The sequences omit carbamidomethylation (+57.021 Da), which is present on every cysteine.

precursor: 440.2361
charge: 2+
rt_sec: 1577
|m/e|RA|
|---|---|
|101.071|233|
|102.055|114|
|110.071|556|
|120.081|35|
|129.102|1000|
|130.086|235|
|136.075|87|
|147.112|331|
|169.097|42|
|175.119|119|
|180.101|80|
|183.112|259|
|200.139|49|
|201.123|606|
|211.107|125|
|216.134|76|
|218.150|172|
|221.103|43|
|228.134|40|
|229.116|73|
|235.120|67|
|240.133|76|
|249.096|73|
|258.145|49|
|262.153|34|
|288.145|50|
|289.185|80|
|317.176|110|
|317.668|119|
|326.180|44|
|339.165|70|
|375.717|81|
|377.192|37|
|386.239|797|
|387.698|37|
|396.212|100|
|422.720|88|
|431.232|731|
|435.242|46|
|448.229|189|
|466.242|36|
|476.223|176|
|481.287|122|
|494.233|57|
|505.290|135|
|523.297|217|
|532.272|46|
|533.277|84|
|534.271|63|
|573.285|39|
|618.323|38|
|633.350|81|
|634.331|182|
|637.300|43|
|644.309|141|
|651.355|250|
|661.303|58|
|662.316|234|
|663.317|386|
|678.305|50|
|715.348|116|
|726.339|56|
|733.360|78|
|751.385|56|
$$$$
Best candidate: KEKMTSR
Confidence: more likely than not
Lower-ranked matches: nothing close
Peak annotations:
102.055: imm. E
175.119: y1
240.133: b2-H2O
258.145: b2
262.153: y2
386.239: b3
431.232: parent-H2O^2
476.223: y4-H2O
494.233: y4
618.323: b5
733.360: y6-H2O
751.385: y6

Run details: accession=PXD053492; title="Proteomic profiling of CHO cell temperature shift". Organism(s): Cricetulus griseus. Sample conditions: strain: CHO-K1 (monoclonal antibody producing); material: cells; medium: SFM-II; treatment: temperature shift to 31 °C. The digest was prepared with trypsin. Spectra were recorded on Orbitrap Eclipse using HCD fragmentation.